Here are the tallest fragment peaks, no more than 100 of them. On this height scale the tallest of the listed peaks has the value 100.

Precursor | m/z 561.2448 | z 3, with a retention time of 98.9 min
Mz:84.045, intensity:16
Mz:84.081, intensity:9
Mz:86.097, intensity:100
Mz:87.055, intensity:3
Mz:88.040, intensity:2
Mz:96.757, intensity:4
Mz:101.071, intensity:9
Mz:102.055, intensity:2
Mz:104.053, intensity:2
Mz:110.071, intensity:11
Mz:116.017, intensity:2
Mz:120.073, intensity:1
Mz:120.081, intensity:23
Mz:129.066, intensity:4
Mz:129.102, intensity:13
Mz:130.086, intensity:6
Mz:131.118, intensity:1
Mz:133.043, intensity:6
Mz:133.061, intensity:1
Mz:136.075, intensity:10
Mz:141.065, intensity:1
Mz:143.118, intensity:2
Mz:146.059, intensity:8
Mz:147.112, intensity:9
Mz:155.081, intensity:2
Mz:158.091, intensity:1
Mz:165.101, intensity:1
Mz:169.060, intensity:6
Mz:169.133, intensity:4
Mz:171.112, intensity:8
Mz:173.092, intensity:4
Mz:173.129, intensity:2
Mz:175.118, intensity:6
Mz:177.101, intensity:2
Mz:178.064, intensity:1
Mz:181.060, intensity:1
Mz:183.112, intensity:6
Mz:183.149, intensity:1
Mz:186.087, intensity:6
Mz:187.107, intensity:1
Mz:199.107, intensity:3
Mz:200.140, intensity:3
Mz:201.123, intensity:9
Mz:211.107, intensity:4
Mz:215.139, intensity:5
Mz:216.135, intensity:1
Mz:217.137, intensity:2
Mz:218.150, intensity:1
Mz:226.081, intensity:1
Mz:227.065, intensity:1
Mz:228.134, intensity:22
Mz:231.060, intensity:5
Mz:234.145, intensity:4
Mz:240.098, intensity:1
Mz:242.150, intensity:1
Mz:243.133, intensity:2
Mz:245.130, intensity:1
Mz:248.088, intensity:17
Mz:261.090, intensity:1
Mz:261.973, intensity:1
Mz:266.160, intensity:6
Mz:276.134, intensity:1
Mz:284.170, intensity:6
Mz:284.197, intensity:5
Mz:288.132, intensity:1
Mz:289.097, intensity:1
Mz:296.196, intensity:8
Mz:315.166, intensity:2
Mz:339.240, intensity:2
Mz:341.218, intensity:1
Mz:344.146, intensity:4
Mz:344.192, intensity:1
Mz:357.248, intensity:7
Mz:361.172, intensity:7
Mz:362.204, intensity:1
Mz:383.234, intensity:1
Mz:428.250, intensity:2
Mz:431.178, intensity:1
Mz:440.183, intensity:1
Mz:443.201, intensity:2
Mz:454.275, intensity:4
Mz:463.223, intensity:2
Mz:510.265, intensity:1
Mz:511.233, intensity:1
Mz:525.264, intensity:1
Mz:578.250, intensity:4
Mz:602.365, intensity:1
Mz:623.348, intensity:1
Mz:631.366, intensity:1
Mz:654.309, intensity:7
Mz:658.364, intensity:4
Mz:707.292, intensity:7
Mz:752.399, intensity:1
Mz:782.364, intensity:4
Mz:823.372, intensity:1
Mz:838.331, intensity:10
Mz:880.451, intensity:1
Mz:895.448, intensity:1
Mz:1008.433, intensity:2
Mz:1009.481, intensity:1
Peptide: QGFQC(+57.02)QDC(+57.02)GFAVHK (strong)
Precursor mass error: -0.7 ppm | Intensity explained: 28% | Bonds covered: 6 of 13 | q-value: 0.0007
Fragment annotation: 84.045 [imm(Q-NH3)] | 84.081 [imm(K-NH3)] | 88.040 [imm(D)] | 101.071 [a1+] | 110.071 [imm(H)] | 120.081 [imm(F)] | 129.102 [y1-H2O+] | 130.086 [y1-NH3+] | 133.043 [imm(C(cam))] | 147.112 [y1+] | 158.091 [a2+] | 169.060 [b2-NH3+] | 186.087 [b2+] | 266.160 [y2-H2O+] | 284.170 [y2+] | 383.234 [y3+] | 443.201 [b4-H2O+] | 454.275 [y4+] | 658.364 [y6+]
Apparently also in the isolation window: LGIMEDSSNR, 2+, precursor 561.27. Ions: 171.112 [b2+] | 175.118 [y1+] | 284.197 [b3+] | 463.223 [y4+] | 578.250 [y5+] | 707.292 [y6+] | 838.331 [y7+] | 1008.433 [y9+]

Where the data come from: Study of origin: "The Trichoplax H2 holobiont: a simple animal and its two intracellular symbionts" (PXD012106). The sample under study is from Trichoplax sp. H2. Recorded for this sample: material: whole animals. Cleavage enzyme: trypsin. Data were collected with HCD fragmentation on Q Exactive.